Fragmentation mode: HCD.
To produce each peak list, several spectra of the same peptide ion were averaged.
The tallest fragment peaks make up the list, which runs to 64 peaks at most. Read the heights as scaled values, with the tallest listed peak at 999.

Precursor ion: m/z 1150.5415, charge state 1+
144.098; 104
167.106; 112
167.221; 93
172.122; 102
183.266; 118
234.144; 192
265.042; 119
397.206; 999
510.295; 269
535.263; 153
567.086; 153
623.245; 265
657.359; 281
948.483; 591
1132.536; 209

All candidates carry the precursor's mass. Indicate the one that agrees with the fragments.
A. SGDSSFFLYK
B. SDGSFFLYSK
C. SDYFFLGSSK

Choose B, SDGSFFLYSK.

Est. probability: 0.99
Peak identities: [(234.144, "y2"), (397.206, "y3"), (510.295, "y4"), (657.359, "y5"), (948.483, "y8"), (623.245, "b6-H2O"), (1132.536, "parent-H2O")]